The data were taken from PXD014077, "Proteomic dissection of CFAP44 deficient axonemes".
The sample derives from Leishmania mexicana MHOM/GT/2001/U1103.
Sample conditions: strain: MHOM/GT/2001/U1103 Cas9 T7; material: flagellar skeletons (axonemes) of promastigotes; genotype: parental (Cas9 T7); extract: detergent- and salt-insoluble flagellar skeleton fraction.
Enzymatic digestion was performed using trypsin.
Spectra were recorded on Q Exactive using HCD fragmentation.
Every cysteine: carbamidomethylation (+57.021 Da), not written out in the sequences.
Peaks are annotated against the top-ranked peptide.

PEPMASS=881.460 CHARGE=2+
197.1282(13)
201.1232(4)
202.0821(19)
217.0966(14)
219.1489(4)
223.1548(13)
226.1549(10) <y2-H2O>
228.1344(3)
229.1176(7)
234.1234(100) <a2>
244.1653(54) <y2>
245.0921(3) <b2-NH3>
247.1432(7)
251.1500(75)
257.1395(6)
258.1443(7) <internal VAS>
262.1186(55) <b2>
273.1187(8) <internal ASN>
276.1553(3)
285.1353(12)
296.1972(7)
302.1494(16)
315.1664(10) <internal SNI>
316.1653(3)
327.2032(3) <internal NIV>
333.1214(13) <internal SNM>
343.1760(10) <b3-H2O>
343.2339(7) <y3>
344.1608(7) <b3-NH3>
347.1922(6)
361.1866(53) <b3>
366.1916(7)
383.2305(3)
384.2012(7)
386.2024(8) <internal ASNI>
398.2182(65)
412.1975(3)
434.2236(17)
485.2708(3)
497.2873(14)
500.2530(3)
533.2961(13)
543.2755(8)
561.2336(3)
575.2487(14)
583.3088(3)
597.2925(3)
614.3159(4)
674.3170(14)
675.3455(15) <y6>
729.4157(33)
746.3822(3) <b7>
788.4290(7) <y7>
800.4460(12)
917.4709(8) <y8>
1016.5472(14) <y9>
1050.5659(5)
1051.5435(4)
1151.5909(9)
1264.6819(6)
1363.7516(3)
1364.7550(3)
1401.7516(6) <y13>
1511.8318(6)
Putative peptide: NFVASNIVEISNMVPK [very likely]
Modified residues: none | Molecular formula: C78H128N20O24S | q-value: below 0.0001 | Precursor neutral mass: 1760.905 Da | Residues the ladder does not order: N1-F2, A4-I7, S11-M13, P15-K16
Likely interfering peptide: IHFVLTSYAPVVSAEK/2 at m/z 880.98, with b2 251.1500, y2 276.1553, y3 347.1922, b3 398.2182, y4 434.2236, b4 497.2873, y5 533.2961, y7 729.4157, y8 800.4460, y11 1151.5909, y12 1264.6819, y13 1363.7516